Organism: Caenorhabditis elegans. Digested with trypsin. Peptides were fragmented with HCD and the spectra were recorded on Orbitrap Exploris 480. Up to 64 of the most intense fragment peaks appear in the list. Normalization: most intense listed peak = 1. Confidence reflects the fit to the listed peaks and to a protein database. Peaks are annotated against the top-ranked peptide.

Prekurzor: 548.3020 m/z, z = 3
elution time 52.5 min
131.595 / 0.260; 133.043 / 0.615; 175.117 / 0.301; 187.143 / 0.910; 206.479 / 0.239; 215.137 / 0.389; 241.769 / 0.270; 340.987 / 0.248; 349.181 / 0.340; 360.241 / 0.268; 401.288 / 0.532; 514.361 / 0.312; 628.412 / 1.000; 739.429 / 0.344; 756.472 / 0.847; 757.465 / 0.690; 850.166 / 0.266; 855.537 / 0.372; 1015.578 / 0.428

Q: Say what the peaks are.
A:
y(1) 175.117
y(3) 401.288
y(4) 514.361
y(5) 628.412
y(6) 756.472
y(7) 855.537
y(8) 1015.578
b(2) 215.137
a(2) 187.143
Imm-C(cam) 133.043

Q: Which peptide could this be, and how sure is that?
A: TLAENVC(cam)VQNLLLR (prob. 99%)

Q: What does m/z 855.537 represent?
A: m/z 855.537 is labelled y(7), which refers to the last 7 residues (VQNLLLR), charge 1+.

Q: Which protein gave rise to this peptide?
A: Exportin-2 (xpo-2, Q965V4), residues 336 to 349.

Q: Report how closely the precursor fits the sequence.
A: The theoretical m/z is 548.3030, which gives an error of -1.9 ppm.